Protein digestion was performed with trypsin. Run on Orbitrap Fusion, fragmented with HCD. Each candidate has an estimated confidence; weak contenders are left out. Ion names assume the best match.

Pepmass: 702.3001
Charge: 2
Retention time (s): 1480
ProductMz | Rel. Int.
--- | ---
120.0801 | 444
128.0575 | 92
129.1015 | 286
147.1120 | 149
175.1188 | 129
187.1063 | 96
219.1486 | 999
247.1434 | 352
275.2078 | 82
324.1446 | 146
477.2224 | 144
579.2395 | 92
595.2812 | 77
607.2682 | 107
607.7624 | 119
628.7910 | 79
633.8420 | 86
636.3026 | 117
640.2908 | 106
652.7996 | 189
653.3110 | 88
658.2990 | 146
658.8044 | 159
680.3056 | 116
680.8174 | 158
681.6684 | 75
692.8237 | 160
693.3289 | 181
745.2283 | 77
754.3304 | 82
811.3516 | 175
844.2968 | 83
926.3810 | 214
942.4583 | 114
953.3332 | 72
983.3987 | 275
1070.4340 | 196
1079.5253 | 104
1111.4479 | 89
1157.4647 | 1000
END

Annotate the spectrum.
175.1188 = y1, 477.2224 = y5, 640.2908 = y6, 754.3304 = y8, 811.3516 = y9, 926.3810 = y10, 983.3987 = y11, 1070.4340 = y12, 1157.4647 = y13, 579.2395 = y13^2+, 247.1434 = b2, 219.1486 = a2, 187.1063 = int(VS), 120.0801 = immonium F

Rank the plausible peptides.
FVSSGS(+27.99)GGGYGGGMR
ID confidence: strong

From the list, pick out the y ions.
y1, y5, y6, y8, y9, y10, y11, y12 and y13.

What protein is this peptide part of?
Keratin, type I cytoskeletal 15 (KRT15, P19012), residues 51 to 65.

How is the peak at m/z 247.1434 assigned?
At m/z 247.1434: b2, corresponding to the first 2 residues (FV), charge 1+.